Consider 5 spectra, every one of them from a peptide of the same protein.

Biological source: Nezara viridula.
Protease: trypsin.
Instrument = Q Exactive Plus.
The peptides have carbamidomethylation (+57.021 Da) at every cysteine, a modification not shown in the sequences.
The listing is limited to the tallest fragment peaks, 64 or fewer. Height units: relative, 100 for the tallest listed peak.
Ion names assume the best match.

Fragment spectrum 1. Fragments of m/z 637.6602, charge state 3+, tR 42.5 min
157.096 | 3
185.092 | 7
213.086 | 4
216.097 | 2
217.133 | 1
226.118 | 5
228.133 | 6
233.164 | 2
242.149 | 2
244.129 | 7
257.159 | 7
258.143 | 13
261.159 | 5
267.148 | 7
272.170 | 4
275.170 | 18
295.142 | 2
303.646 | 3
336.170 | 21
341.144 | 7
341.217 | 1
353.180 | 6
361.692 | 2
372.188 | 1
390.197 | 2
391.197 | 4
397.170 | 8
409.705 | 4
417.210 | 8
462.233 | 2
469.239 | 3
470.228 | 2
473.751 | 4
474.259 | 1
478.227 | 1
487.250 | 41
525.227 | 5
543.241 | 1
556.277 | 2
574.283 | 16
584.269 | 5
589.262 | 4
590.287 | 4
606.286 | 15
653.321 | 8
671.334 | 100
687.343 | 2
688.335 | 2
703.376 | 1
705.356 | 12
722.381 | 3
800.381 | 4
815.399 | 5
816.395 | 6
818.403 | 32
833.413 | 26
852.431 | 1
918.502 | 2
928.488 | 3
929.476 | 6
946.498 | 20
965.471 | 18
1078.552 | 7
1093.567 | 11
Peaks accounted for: 275.170 -> y2; 390.197 -> y3; 487.250 -> y4; 574.283 -> y5; 671.334 -> y6; 336.170 -> y6++; 818.403 -> y7; 409.705 -> y7++; 965.471 -> y8; 1078.552 -> y9; 244.129 -> b2; 391.197 -> b3; 478.227 -> b4; 606.286 -> b5; 303.646 -> b5++; 705.356 -> b6; 353.180 -> b6++; 833.413 -> b7; 417.210 -> b7++; 946.498 -> b8; 473.751 -> b8++; 1093.567 -> b9; 257.159 -> y2-H2O; 258.143 -> y2-NH3; 372.188 -> y3-H2O; 469.239 -> y4-H2O; 470.228 -> y4-NH3; 653.321 -> y6-H2O; 226.118 -> b2-H2O; 589.262 -> b5-NH3; 687.343 -> b6-H2O; 688.335 -> b6-NH3; 815.399 -> b7-H2O; 928.488 -> b8-H2O; 929.476 -> b8-NH3; 918.502 -> a8; 157.096 -> int. PS-CO; 185.092 -> int. PS; 213.086 -> int. PD; 216.097 -> int. SQ; 228.133 -> int. QV; 233.164 -> int. IF-CO; 242.149 -> int. QI; 261.159 -> int. IF; 267.148 -> int. FF-CO; 295.142 -> int. FF; 341.144 -> int. PDQ; 341.217 -> int. VQI; 397.170 -> int. PSPD; 462.233 -> int. FSQV; 525.227 -> int. PSPDQ
Candidates, best first: {"DKFSQVQIFFPSPDQK": "99%"}

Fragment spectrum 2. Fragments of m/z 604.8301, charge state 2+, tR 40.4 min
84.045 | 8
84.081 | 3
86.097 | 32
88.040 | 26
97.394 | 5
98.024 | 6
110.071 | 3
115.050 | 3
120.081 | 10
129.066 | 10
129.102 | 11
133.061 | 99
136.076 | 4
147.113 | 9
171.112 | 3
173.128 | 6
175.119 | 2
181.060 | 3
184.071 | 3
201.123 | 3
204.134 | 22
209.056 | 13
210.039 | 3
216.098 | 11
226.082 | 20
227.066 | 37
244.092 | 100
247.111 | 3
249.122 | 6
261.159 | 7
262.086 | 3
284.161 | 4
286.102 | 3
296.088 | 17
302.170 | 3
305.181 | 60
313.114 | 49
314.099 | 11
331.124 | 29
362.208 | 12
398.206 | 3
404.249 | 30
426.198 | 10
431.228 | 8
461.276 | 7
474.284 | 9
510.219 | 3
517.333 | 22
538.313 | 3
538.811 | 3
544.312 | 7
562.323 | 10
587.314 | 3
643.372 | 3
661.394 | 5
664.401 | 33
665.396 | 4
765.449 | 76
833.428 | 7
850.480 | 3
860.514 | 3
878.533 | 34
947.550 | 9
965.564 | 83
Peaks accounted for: 147.113 -> y1; 204.134 -> y2; 305.181 -> y3; 404.249 -> y4; 517.333 -> y5; 664.401 -> y6; 765.449 -> y7; 878.533 -> y8; 965.564 -> y9; 244.092 -> b2; 331.124 -> b3; 129.102 -> y1-H2O; 860.514 -> y8-H2O; 947.550 -> y9-H2O; 474.284 -> y9-H2O++; 538.313 -> y10-H2O++; 226.082 -> b2-H2O; 227.066 -> b2-NH3; 313.114 -> b3-H2O; 314.099 -> b3-NH3; 426.198 -> b4-H2O; 88.040 -> a1; 216.098 -> a2; 173.128 -> int. SL-CO; 201.123 -> int. SL; 249.122 -> int. TF; 261.159 -> int. FL; 284.161 -> int. SLT-H2O; 302.170 -> int. SLT; 362.208 -> int. LTF; 461.276 -> int. TFLV; 84.045 -> immonium Q-NH3; 84.081 -> immonium K-NH3; 86.097 -> immonium L/I; 120.081 -> immonium F; 538.811 -> y10-H2O++ isotope
Candidates, best first: {"DQSLTFLVTGK": "99%"}

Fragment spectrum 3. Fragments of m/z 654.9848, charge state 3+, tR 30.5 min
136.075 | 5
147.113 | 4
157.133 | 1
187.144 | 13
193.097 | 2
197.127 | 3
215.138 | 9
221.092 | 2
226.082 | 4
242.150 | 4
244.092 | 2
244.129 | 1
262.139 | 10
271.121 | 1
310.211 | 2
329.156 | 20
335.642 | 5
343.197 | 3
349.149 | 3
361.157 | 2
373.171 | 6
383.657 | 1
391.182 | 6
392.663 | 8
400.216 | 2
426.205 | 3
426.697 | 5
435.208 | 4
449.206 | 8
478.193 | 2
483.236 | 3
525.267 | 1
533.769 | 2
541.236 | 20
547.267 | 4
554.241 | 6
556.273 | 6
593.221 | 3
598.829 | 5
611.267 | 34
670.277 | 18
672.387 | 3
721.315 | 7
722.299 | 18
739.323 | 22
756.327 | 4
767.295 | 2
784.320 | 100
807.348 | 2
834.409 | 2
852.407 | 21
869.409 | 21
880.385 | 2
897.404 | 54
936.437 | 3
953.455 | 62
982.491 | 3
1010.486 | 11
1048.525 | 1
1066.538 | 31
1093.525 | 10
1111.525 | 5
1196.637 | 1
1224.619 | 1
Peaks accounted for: 147.113 -> y1; 262.139 -> y2; 391.182 -> y3; 554.241 -> y4; 611.267 -> y5; 739.323 -> y6; 852.407 -> y7; 953.455 -> y8; 1066.538 -> y9; 533.769 -> y9++; 329.156 -> b3; 426.205 -> b4; 541.236 -> b5; 271.121 -> b5++; 670.277 -> b6; 335.642 -> b6++; 784.320 -> b7; 392.663 -> b7++; 897.404 -> b8; 449.206 -> b8++; 1010.486 -> b9; 1111.525 -> b10; 556.273 -> b10++; 1224.619 -> b11; 244.129 -> y2-H2O; 373.171 -> y3-H2O; 721.315 -> y6-H2O; 722.299 -> y6-NH3; 361.157 -> y6-H2O++; 936.437 -> y8-NH3; 1048.525 -> y9-H2O; 767.295 -> b7-NH3; 383.657 -> b7-H2O++; 880.385 -> b8-NH3; 1093.525 -> b10-H2O; 547.267 -> b10-H2O++; 756.327 -> a7; 869.409 -> a8; 982.491 -> a9; 187.144 -> int. IT-CO; 193.097 -> int. GY-CO; 197.127 -> int. IT-H2O; 215.138 -> int. IT; 221.092 -> int. GY; 226.082 -> int. EN-H2O; 242.150 -> int. IQ; 244.092 -> int. EN; 343.197 -> int. TIQ; 349.149 -> int. QGY; 400.216 -> int. TIQG; 478.193 -> int. QGYE; 136.075 -> immonium Y
Candidates, best first: {"RGDPDENIITIQGYEDK": "99%"}

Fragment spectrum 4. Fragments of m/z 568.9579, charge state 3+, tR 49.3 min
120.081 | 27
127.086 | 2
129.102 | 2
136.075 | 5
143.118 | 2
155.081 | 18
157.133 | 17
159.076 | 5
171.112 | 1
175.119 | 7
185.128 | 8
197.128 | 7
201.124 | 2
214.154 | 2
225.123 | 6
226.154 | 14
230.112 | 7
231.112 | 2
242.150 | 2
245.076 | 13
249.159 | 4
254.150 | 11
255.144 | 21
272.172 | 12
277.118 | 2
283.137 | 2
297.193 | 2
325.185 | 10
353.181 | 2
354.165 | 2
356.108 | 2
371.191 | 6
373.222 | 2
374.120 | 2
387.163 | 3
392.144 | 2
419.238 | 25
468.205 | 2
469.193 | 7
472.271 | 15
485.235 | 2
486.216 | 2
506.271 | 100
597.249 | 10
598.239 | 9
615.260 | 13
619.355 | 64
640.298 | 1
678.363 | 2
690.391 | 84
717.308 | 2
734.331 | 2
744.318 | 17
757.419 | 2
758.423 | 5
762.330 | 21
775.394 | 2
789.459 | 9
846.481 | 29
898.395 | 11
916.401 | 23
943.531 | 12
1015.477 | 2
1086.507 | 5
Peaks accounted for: 175.119 -> y1; 272.172 -> y2; 419.238 -> y3; 506.271 -> y4; 619.355 -> y5; 690.391 -> y6; 789.459 -> y7; 846.481 -> y8; 943.531 -> y9; 472.271 -> y9++; 242.150 -> b2; 371.191 -> b3; 486.216 -> b4; 615.260 -> b5; 762.330 -> b6; 916.401 -> b8; 1015.477 -> b9; 1086.507 -> b10; 255.144 -> y2-NH3; 225.123 -> b2-NH3; 353.181 -> b3-H2O; 354.165 -> b3-NH3; 468.205 -> b4-H2O; 469.193 -> b4-NH3; 597.249 -> b5-H2O; 598.239 -> b5-NH3; 744.318 -> b6-H2O; 898.395 -> b8-H2O; 214.154 -> a2; 734.331 -> a6; 127.086 -> int. PG-CO; 143.118 -> int. VA-CO; 155.081 -> int. PG; 157.133 -> int. AI-CO; 171.112 -> int. VA; 185.128 -> int. AI; 201.124 -> int. IS; 245.076 -> int. ED; 254.150 -> int. PGV; 277.118 -> int. EF; 325.185 -> int. PGVA; 356.108 -> int. EDE-H2O; 374.120 -> int. EDE; 392.144 -> int. DEF; 120.081 -> immonium F
Candidates, best first: {"QLEDEFPGVAISFPR": "99%"}

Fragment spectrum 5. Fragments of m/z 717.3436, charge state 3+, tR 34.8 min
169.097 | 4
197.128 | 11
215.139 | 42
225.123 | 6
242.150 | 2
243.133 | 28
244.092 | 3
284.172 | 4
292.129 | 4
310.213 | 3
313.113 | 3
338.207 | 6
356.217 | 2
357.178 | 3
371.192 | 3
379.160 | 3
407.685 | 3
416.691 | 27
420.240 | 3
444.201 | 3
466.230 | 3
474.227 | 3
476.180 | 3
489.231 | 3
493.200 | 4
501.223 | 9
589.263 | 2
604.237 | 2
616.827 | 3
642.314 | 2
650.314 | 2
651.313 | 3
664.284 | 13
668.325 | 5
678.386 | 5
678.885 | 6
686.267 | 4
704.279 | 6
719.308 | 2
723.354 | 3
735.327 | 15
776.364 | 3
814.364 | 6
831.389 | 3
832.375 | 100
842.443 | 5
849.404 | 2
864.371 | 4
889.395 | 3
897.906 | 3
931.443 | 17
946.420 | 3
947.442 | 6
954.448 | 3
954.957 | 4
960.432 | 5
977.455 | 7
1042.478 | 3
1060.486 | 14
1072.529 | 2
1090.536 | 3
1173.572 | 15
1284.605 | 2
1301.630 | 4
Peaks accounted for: 284.172 -> y2; 444.201 -> y3; 501.223 -> y4; 664.284 -> y5; 735.327 -> y6; 832.375 -> y7; 416.691 -> y7++; 931.443 -> y8; 466.230 -> y8++; 1060.486 -> y9; 1173.572 -> y10; 1301.630 -> y11; 651.313 -> y11++; 776.364 -> y13++; 897.906 -> y15++; 954.448 -> y16++; 243.133 -> b2; 356.217 -> b3; 849.404 -> b7; 977.455 -> b8; 1090.536 -> b9; 1042.478 -> y9-H2O; 1284.605 -> y11-NH3; 642.314 -> y11-H2O++; 889.395 -> y15-NH3++; 225.123 -> b2-H2O; 338.207 -> b3-H2O; 668.325 -> b6-H2O; 831.389 -> b7-H2O; 960.432 -> b8-NH3; 1072.529 -> b9-H2O; 215.139 -> a2; 169.097 -> int. PA; 197.128 -> int. VP; 242.150 -> int. QL; 244.092 -> int. EN; 292.129 -> int. YQ; 357.178 -> int. IEN; 371.192 -> int. QLE; 379.160 -> int. SYQ; 493.200 -> int. NSYQ; 686.267 -> int. PAYGCH; 954.957 -> y16++ isotope
Candidates, best first: {"EIIENSYQLEVPAYGCHK": "99%"}

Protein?
K Homology domain-containing protein (NEZAVI_LOCUS5212, A0A9P0H3T1).

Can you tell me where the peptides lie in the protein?
DQSLTFLVTGK (95-105), DKFSQVQIFFPSPDQK (506-521), EIIENSYQLEVPAYGCHK (547-564), QLEDEFPGVAISFPR (795-809), RGDPDENIITIQGYEDK (1060-1076).

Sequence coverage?
Sequence coverage: 77/1236 residues, 6%.